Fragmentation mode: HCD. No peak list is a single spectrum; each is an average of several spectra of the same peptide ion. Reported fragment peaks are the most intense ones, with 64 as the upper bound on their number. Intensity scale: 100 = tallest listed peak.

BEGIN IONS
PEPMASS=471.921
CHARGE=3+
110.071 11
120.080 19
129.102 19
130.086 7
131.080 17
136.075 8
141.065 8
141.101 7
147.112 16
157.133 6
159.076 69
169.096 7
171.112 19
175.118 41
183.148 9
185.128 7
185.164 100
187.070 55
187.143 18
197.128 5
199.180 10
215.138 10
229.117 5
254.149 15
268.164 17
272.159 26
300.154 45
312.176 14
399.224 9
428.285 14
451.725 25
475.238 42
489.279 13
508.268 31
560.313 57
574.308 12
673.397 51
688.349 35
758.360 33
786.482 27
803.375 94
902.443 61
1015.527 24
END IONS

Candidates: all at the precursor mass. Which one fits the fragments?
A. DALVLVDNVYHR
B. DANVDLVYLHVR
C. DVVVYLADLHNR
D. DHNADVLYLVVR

A

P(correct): 0.99
Peak annotations:
* 110.07 = imm. H
* 136.08 = imm. Y
* 157.13 = int(AL-CO)
* 159.08 = a2
* 175.12 = y1
* 185.13 = int(AL)
* 187.07 = b2
* 272.16 = a3
* 300.15 = b3
* 312.18 = y2
* 399.22 = b4
* 451.73 = y7++
* 475.24 = y3
* 508.27 = y8++
* 574.31 = y4
* 688.35 = y5
* 803.38 = y6
* 902.44 = y7
* 1015.53 = y8